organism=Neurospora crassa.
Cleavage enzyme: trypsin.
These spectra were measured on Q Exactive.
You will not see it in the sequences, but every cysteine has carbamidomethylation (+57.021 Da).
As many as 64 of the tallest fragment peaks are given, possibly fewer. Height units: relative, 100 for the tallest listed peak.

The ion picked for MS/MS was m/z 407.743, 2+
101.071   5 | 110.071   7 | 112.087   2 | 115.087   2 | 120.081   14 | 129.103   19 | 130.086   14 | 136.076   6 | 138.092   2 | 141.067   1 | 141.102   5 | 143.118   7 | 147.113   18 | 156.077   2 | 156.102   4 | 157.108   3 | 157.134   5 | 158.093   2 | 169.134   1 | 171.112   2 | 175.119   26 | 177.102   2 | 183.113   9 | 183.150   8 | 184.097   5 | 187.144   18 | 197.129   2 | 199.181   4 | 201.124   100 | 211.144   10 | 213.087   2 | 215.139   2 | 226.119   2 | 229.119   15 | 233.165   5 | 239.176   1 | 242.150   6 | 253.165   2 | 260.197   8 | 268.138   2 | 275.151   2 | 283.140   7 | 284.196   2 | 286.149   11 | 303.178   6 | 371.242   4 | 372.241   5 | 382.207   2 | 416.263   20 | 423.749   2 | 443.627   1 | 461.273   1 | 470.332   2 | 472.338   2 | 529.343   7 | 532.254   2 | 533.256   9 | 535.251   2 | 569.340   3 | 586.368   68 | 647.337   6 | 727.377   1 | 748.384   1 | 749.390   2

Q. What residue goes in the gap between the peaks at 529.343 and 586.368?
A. The peaks are 57.025 apart, matching glycine (G) with residue mass 57.021.

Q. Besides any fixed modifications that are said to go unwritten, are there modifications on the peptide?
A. None to report.

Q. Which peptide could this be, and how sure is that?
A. DLGLLQR (very strong, 98%)

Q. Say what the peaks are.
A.
* 101.071 = immonium Q
* 112.087 = immonium R-NH3
* 143.118 = LG-CO internal
* 157.108 = y1-H2O
* 158.093 = y1-NH3
* 171.112 = LG internal
* 175.119 = y1
* 201.124 = a2
* 229.119 = b2
* 242.150 = LQ internal
* 284.196 = LGL internal
* 286.149 = y2-NH3
* 303.178 = y2
* 416.263 = y3
* 529.343 = y4
* 569.340 = y5-NH3
* 586.368 = y5

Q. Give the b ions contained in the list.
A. b2.